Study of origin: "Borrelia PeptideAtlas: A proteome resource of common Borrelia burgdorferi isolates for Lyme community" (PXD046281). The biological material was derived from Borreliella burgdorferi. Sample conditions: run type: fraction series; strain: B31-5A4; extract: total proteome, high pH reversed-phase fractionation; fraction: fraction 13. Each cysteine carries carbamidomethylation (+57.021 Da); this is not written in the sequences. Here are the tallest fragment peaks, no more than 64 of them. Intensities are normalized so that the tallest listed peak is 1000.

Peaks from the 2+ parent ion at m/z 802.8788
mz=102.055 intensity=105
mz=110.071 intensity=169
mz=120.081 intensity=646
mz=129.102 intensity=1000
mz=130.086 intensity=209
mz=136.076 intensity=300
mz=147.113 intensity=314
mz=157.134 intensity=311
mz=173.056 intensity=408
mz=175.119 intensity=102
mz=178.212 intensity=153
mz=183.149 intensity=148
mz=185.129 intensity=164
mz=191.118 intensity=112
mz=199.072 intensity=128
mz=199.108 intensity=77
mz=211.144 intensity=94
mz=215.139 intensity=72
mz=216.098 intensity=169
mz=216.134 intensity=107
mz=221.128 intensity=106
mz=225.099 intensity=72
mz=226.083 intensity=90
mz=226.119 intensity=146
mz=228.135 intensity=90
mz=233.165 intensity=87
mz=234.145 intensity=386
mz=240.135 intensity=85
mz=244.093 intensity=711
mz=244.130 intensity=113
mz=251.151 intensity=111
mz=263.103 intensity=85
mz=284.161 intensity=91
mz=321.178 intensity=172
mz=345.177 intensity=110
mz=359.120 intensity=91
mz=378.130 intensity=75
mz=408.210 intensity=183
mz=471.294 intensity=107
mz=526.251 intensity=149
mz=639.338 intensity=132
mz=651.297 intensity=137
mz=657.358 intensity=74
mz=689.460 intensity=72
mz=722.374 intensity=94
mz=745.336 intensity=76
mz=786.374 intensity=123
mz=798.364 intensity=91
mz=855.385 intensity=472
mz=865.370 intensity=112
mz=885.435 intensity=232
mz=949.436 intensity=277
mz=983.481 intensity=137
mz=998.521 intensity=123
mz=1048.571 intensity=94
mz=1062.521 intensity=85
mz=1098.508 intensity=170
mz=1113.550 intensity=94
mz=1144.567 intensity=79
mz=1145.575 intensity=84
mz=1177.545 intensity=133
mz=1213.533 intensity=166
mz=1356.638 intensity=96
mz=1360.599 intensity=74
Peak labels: y1 +K (147.11), y2 +S (234.15), y4 +YE (526.25), y5 +L (639.34), y6 +M[Oxidation] (786.37), y7 +Y (949.44), y8 +L (1062.52), y9 +D (1177.55), b2 +AL (185.13), y1-H2O (129.10), y1-NH3 (130.09), y2-H2O (216.13), y3-H2O (345.18), y6-CH4SO (722.37), y7-CH4SO (885.44), y8-CH4SO (998.52), y9-CH4SO (1113.55), y11-CH4SO (1356.64), a2 (157.13), int NED (359.12), immonium E (102.06), immonium Y (136.08)
Suggested sequence: ALNEDLYM[Oxidation]LYESK
Confidence: 0.99
Modifications: oxidation on M8 | Elemental formula: C71H109N15O25S | Calculated mass: 1603.7440 Da | Explained intensity: 42% | Cleavages seen: 9 of 12 | Residues the ladder does not order: A1-L2, N3-E4, Y10-E11